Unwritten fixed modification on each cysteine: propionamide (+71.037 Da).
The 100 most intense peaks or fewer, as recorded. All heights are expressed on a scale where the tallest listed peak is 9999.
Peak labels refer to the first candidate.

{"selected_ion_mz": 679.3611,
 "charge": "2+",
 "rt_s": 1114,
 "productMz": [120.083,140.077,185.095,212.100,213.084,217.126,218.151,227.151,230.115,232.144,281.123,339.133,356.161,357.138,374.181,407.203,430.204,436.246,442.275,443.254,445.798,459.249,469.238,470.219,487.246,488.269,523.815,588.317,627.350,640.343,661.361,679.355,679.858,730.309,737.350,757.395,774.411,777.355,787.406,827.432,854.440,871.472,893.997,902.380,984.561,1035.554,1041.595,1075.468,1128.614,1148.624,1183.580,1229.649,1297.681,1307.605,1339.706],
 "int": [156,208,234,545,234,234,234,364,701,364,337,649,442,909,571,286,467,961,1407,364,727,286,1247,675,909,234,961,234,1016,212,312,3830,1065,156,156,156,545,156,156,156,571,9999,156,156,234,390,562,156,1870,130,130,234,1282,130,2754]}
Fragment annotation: 120.083 F immonium; 212.100 b2-H2O; 213.084 b2-NH3; 230.115 b2; 232.144 y2; 356.161 b4-H2O; 357.138 b4-NH3; 430.204 internal PFGQ; 436.246 y8++; 442.275 y4; 469.238 b5-H2O; 470.219 b5-NH3; 487.246 b5; 627.350 y6; 640.343 internal PFGQPI; 757.395 y7-NH3; 774.411 y7; 854.440 y8-NH3; 871.472 y8; 984.561 y9; 1041.595 y10; 1128.614 y11; 1229.649 y12
Sequence: QTSGLPFGQPIGR, probability 0.99
Modifications: none | Formula: C60H96N18O18 | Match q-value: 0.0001 | Protein: Inter-alpha-trypsin inhibitor heavy chain 3b, tandem duplicate 1 (LOC127372346, A0A8P4KPX1) | Location: 594-606 | Neutral mass: 1356.708 Da

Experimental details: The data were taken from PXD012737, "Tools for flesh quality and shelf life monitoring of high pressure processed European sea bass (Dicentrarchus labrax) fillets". The sample was taken from Dicentrarchus labrax. Sample conditions: run type: pooled QC. The protein sample was treated with trypsin for digestion. Instrument | TripleTOF 5600.